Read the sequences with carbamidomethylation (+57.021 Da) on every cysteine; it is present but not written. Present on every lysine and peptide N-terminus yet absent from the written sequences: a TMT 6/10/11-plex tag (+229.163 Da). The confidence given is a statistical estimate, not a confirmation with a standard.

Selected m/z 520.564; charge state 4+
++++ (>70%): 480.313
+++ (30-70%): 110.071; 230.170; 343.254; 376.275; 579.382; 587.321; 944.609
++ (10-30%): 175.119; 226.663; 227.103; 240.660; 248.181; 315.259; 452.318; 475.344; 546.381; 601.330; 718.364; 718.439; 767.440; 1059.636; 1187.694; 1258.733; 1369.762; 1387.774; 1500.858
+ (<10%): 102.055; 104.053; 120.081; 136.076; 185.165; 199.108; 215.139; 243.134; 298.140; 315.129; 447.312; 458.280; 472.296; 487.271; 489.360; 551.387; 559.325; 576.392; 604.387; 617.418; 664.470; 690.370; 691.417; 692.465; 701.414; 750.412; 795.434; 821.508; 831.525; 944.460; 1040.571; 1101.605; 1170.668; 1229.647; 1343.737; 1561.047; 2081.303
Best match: IHVLEAQDLIAKDR, 99%
PTMs: only the fixed ones | Molecular formula: C87[13C]8H161N23[15N]2O26 | Intensity explained: 61% | Cleavages seen: 11 of 13 | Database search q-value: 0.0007 | Source protein: Extended synaptotagmin-1 (ESYT1, Q9BSJ8) | Protein's organism: Homo sapiens
Marked peaks: 102.055 immonium E, 110.071 immonium H, 175.119 y1, 215.139 internal LE-28, 230.170 cleaved tag, 240.660 b2^2, 243.134 internal LE, 315.129 internal AQD, 315.259 a1, 343.254 b1, 452.318 a2, 480.313 b2, 551.387 a3, 579.382 b3, 664.470 a4, 692.465 b4, 701.414 y4-17, 718.439 y4, 821.508 b5, 831.525 y5, 944.609 y6, 1059.636 y7, 1170.668 y8-17, 1187.694 y8, 1258.733 y9, 1369.762 y10-18, 1387.774 y10, 1500.858 y11

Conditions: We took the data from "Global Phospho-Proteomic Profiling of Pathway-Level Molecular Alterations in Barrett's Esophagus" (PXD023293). This sample is of Homo sapiens origin. Digestion was done with trypsin. Spectra were acquired on Q Exactive HF-X. Multiply charged fragments may be listed at their singly charged m/z, since the data were charge-deconvoluted.